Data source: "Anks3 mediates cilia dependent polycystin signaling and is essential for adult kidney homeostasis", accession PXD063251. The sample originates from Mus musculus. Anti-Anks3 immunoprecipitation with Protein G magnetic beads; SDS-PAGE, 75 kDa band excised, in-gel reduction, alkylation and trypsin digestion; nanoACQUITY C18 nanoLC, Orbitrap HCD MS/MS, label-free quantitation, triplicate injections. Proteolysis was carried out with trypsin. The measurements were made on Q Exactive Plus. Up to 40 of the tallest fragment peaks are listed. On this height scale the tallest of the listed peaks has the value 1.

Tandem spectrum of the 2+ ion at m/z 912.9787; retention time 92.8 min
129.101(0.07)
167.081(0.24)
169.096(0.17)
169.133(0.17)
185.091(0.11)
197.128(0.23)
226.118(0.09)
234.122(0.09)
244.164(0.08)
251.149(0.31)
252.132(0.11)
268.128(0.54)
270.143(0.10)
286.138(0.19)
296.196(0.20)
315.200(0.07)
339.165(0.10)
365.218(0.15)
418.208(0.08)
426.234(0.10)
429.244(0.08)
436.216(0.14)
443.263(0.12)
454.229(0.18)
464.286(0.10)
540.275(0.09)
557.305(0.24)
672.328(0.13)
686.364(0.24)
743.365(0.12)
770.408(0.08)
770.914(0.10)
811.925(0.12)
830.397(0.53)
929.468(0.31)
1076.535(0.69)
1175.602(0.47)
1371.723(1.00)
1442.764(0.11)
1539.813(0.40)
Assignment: PSTPAPVVFVSADQGGPAK (prob. 99%)
Formula: C82H129N21O26
Calculated monoisotopic mass: 1823.9418 Da
Precursor error: +0.6 ppm
Backbone bonds with an ion: 13 of 18
Source protein: F-box only protein 46 (Fbxo46, Q8BG80)
Organism: Mus musculus
Measured neutral mass: 1823.943 Da
Fragment annotation:
- y1-H2O, 129.10
- b2-H2O, 167.08
- internal PA, 169.10
- internal PV-CO, 169.13
- b2, 185.09
- internal PV, 197.13
- internal GPA, 226.12
- internal TPA-H2O, 252.13
- b3-H2O, 268.13
- internal TPA, 270.14
- b3, 286.14
- internal PVV, 296.20
- y3, 315.20
- internal PAPV, 365.22
- a5, 426.23
- y5, 429.24
- b5-H2O, 436.22
- internal PVVF, 443.26
- b5, 454.23
- internal PAPVV, 464.29
- y6-NH3, 540.28
- y6, 557.31
- y7, 672.33
- y14^2, 686.36
- y8, 743.37
- y16^2, 770.41
- y16^2 13C, 770.91
- y17-H2O^2, 811.93
- y9, 830.40
- y10, 929.47
- y11, 1076.54
- y12, 1175.60
- y14, 1371.72
- y15, 1442.76
- y16, 1539.81